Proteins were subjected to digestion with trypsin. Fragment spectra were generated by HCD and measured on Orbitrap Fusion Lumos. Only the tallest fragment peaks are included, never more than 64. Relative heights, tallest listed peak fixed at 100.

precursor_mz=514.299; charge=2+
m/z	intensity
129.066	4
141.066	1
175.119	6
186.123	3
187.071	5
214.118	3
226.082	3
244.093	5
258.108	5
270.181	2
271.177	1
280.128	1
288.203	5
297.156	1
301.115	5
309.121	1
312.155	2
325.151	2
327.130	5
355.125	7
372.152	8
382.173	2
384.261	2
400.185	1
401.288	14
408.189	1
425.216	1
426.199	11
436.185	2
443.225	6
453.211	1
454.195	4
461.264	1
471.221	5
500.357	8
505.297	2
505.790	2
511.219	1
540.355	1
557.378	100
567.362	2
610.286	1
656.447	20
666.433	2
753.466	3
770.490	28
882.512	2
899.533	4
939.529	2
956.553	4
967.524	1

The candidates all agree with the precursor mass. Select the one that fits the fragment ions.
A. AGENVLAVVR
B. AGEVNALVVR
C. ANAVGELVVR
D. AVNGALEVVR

A
Matches (b and y ions) = 10 for A, 8 for B, 2 for C and 2 for D.

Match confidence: very high
Interpreted peaks:
557.378	y5
770.490	y7
656.447	y6
372.152	b4
355.125	b4-NH3
443.225	a5
175.119	y1
244.093	int(EN)
258.108	b3
471.221	b5
301.115	int(GEN)
187.071	int(GE)
956.553	y9
899.533	y8
129.066	b2
454.195	b5-NH3
186.123	int(NV-CO)
753.466	y7-NH3
214.118	int(NV)
226.082	int(EN-H2O)
939.529	y9-NH3
882.512	y8-NH3
505.790	precursor-NH3 2+
270.181	int(AVV)
505.297	precursor-H2O 2+
540.355	y5-NH3
400.185	int(GENV)
453.211	b5-H2O